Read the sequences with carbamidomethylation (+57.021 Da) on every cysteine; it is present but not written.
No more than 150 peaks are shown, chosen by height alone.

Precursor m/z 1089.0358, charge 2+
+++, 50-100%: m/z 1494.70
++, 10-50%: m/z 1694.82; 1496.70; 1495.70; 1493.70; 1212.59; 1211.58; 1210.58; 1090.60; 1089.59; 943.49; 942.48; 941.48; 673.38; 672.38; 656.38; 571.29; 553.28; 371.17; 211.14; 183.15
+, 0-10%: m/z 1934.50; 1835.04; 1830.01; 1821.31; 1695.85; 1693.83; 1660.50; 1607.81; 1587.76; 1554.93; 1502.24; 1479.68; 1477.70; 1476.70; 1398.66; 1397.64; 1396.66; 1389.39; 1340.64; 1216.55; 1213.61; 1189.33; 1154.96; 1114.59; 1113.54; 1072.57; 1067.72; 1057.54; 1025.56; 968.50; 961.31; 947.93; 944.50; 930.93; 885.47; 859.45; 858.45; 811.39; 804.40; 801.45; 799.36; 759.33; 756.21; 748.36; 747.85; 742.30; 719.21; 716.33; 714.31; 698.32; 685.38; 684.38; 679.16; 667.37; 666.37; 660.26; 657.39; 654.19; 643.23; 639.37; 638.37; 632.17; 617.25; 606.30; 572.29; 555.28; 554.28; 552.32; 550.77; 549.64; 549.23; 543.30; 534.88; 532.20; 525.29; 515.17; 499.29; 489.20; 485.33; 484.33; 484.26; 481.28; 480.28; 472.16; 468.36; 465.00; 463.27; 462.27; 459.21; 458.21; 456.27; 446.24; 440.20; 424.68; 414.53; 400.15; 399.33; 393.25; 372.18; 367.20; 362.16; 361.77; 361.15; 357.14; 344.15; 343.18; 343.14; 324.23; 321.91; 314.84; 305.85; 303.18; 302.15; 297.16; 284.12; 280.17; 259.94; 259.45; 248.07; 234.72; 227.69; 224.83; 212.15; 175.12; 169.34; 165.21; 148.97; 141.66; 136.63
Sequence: LPLCSLPGEPGN[+0.9840]GPDQQLQR
Certainty: secure, 99%
Mods: deamidation on N12
Elemental formula: C92H149N27O32S
Theoretical neutral mass: 2176.0583 Da
Precursor error: -0.6 ppm
Share of listed intensity explained: 40%
Cleavages seen: 11 of 19
Neutral mass: 2176.057 Da
Order not shown by the fragments: L1-P2, G8-E9, P10-N12, G13-D15, Q16-L18
Marked peaks: 175.12 is y1 | 303.18 is y2 | 672.38 is y5 | 941.48 is y8 | 1210.58 is y11 | 1396.66 is y13 | 1493.70 is y14 | 1693.83 is y16 | 211.14 is b2 | 324.23 is b3 | 484.26 is b4 | 571.29 is b5 | 684.38 is b6 | 553.28 is b5-H2O | 666.37 is b6-H2O | 183.15 is a2 | 456.27 is a4 | 543.30 is a5 | 656.38 is a6 | 284.12 is internal PGE | 343.14 is internal LCS-H2O | 361.15 is internal LCS | 371.17 is internal PLC | 458.21 is internal PLCS | 212.15 is b2 iso1 | 344.15 is internal LCS-H2O iso1 | 362.16 is internal LCS iso1 | 372.18 is internal PLC iso1 | 459.21 is internal PLCS iso1 | 554.28 is b5-H2O iso1 | 572.29 is b5 iso1 | 657.39 is a6 iso1 | 673.38 is y5 iso1 | 685.38 is b6 iso1 | 942.48 is y8 iso1 | 943.49 is y8 iso2

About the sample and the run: Sample from Homo sapiens. Recorded for this sample: clinical group: histologically normal; time: adult; material: monocytes; extract: basic reversed-phase peptide fractionation; method: basic reversed-phase fractionation, LTQ Orbitrap Elite; fraction: 12. Digestion protease: trypsin. The data were collected using HCD fragmentation.